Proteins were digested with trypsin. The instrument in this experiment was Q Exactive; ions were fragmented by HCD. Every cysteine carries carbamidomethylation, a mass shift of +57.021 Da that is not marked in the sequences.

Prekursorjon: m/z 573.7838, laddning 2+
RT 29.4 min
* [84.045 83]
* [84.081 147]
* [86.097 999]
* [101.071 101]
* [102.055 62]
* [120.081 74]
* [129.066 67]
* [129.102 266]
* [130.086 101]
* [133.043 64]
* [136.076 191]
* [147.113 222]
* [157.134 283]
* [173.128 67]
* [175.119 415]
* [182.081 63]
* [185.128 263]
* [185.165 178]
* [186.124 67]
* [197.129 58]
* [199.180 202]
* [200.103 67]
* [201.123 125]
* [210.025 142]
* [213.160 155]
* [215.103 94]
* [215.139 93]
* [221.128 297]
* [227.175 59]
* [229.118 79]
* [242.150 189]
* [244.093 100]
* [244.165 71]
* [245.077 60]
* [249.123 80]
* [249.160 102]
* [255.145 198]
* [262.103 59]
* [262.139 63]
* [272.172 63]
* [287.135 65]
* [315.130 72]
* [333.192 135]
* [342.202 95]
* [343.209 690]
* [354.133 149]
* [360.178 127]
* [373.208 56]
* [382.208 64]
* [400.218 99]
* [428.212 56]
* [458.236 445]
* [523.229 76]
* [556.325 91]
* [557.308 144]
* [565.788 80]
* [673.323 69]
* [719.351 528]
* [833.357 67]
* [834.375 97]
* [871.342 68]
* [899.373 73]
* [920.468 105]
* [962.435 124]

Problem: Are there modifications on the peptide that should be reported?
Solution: No.

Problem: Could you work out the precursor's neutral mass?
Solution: The neutral mass is 1145.553 Da, from (m/z − 1.00728) × 2.

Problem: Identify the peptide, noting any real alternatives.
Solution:
#1 LAGADPVTCSR 0.99

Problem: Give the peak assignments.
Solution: 86.097 = Imm-L/I, 719.351 = y6, 175.119 = y1, 157.134 = a2, 185.128 = b2, 242.150 = b3, 360.178 = y6++, 962.435 = y9, 244.093 = int. GAD, 400.218 = a5, 834.375 = y7, 523.229 = y4, 315.130 = int. AGAD, 200.103 = int. AGA, 133.043 = Imm-C(cam), 428.212 = b5

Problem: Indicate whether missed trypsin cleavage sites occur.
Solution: No.

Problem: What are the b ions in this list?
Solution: b2, b3 and b5.